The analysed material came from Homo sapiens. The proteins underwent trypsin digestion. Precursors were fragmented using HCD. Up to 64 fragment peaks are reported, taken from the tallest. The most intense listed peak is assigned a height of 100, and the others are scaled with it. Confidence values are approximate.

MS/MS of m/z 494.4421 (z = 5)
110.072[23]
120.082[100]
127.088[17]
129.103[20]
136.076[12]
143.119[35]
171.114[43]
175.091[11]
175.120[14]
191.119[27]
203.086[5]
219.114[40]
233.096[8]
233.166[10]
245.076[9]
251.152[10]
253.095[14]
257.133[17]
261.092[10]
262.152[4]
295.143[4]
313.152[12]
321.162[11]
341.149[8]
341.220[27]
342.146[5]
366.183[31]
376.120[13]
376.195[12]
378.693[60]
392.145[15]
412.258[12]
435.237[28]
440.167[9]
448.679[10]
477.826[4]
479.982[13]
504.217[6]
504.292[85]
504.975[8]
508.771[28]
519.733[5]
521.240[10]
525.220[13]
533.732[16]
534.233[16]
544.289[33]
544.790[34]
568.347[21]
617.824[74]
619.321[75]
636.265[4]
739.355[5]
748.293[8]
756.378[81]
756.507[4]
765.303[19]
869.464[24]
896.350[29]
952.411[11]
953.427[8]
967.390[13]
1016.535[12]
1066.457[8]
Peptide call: VAMEDYKDNPAFAFLHDKNSR (prob. 0.99)
Taxon: Homo sapiens
Precursor neutral mass: 2467.174 Da
Stretches of unproven order: V1-A2, M3-D8, P10-A11
What each peak is:
mz,ion
110.072,Imm-H
120.082,Imm-F
136.076,Imm-Y
143.119,a2
171.114,b2
175.091,internal AM-28
175.120,y1
191.119,internal AF-28
203.086,internal AM
219.114,internal AF
233.096,internal ME-28
245.076,internal ED
251.152,internal LH
253.095,internal HD
261.092,internal ME
262.152,y2
366.183,internal FAF
376.120,internal MED
376.195,y3
378.693,y6^2
435.237,y7^2
504.292,y4
508.771,y8^2
521.240,internal YKDN
525.220,b9-17^2
533.732,b9^2
534.233,b9^2 M+1
544.289,y9^2
544.790,y9^2 M+1
617.824,y10^2
619.321,y5
739.355,y6-17
756.378,y6
869.464,y7
952.411,b8
1016.535,y8
1066.457,b9